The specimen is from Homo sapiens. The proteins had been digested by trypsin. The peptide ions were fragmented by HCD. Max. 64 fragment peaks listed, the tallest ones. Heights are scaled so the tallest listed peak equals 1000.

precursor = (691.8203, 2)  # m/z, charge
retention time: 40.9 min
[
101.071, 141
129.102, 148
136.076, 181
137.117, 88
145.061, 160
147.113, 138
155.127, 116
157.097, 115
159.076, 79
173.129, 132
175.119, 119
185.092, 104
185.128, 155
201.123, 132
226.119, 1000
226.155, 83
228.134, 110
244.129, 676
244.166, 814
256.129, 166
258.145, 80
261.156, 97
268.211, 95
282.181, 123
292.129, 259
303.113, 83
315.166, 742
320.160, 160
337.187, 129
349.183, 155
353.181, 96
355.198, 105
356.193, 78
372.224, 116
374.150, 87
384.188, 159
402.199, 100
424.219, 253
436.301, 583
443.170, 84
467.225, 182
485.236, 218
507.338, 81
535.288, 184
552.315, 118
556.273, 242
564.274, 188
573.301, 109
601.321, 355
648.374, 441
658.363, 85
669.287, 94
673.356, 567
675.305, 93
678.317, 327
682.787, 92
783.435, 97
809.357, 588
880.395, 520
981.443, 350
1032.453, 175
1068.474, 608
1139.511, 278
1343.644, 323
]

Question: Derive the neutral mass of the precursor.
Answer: The neutral mass is 1381.626 Da, from (m/z − 1.00728) × 2.

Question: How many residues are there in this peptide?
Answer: Peptide length = 13 residues.

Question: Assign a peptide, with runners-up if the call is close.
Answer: [Carbamyl]-TVASTAMNSQSSR [secure]

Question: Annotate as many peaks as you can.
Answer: 175.119 (y1), 349.183 (y3), 564.274 (y5), 678.317 (y6), 809.357 (y7), 880.395 (y8), 981.443 (y9), 1068.474 (y10), 1139.511 (y11), 145.061 (b1), 244.129 (b2), 315.166 (b3), 402.199 (b4), 226.119 (b2-H2O), 384.188 (b4-H2O), 485.236 (b5-H2O), 556.273 (b6-H2O), 159.076 (int(AS)), 258.145 (int(VAS)), 101.071 (immonium Q)